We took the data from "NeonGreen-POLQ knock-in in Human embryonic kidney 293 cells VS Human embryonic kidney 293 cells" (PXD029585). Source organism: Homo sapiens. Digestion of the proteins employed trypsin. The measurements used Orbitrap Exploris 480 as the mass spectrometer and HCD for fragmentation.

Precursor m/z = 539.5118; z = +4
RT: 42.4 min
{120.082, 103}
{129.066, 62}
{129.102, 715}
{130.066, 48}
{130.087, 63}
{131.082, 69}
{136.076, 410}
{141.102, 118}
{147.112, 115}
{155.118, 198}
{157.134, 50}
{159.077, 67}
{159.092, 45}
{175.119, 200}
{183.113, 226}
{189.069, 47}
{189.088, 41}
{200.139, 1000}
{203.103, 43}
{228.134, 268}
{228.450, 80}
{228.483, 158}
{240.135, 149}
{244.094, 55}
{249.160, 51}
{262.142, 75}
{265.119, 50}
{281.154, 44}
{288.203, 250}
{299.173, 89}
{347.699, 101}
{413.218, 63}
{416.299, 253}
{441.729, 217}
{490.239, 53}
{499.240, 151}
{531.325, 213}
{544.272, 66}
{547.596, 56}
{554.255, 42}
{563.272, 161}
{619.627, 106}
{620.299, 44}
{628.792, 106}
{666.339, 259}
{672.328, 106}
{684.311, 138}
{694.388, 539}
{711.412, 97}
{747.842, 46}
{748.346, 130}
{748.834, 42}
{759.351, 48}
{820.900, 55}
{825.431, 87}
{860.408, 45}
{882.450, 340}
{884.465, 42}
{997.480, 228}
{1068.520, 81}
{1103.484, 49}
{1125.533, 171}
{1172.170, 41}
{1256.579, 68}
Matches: {"NLASEKQQMGADGMYDKLR": 0.99}
Elemental formula: C89H147N27O31S2 | Monoisotopic mass: 2154.0198 Da | Error: -0.8 ppm | Share of listed intensity explained: 64% | Measured neutral mass: 2154.018 Da
Ion assignments: 175.119 = y1+ | 288.203 = y2+ | 416.299 = y3+ | 531.325 = y4+ | 694.388 = y5+ | 347.699 = y5++ | 825.431 = y6+ | 413.218 = y6++ | 882.450 = y7+ | 441.729 = y7++ | 997.480 = y8+ | 499.240 = y8++ | 1068.520 = y9+ | 1125.533 = y10+ | 563.272 = y10++ | 1256.579 = y11+ | 628.792 = y11++ | 820.900 = y14++ | 547.596 = y14+++ | 619.627 = y16+++ | 228.134 = b2+ | 299.173 = b3+ | 490.239 = y8-H2O++ | 684.311 = y12-NH3++ | 747.842 = y13-H2O++ | 748.346 = y13-NH3++ | 200.139 = a2+ | 129.066 = int(GA) | 131.082 = int(AS-CO) | 159.077 = int(AS) | 189.069 = int(MG) | 244.094 = int(GAD) | 136.076 = Imm-Y